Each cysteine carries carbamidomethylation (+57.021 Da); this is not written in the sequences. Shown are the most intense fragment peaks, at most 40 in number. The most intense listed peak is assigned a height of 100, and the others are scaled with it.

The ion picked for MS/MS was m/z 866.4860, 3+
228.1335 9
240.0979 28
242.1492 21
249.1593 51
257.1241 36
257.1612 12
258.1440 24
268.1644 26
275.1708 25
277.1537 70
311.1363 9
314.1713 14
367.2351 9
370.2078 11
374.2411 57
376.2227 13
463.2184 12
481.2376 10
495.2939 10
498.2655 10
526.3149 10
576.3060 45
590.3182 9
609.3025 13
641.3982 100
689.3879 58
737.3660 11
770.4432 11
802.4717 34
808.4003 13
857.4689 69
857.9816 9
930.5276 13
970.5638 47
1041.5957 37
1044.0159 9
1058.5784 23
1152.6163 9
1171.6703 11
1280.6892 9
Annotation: 228.1335 is VQ internal | 242.1492 is IQ internal | 249.1593 is a2 | 257.1241 is QQ internal | 257.1612 is y2-H2O | 258.1440 is y2-NH3 | 268.1644 is PAV internal | 275.1708 is y2 | 277.1537 is b2 | 314.1713 is AEL internal | 367.2351 is PAVV internal | 370.2078 is IQQ internal | 374.2411 is y3 | 376.2227 is b3 | 463.2184 is YVAE internal | 495.2939 is PAVVQ internal | 498.2655 is QQLQ internal | 576.3060 is b5 | 641.3982 is y6 | 689.3879 is b6 | 770.4432 is y7 | 802.4717 is b7 | 857.4689 is y8 | 930.5276 is b8 | 970.5638 is y9 | 1041.5957 is y10 | 1058.5784 is b9 | 1152.6163 is y11-NH3 | 1171.6703 is b10 | 1280.6892 is y12-NH3
Possible sequences:
  IYVAELIQQLQQQALSEPAVVQK with an M+1 precursor, fairly confident, 90%
Elemental formula: C117H194N30O36
Monoisotopic mass: 2595.4272 Da
Explained intensity: 88%
Bonds covered: 15 of 22
Measured neutral mass: 2596.436 Da (M+1 peak)
Residues the ladder does not order: I1-Y2, A4-E5, P18-V20, Q22-K23

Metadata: Species: Homo sapiens. Recorded for this sample: material: colon mucosa biopsy; clinical group: rheumatoid arthritis, gastrointestinal healthy; method: label-free LC-MS/MS, Q Exactive Plus, positive DDA. Peptides were generated by digestion with trypsin. The spectra were recorded with HCD fragmentation.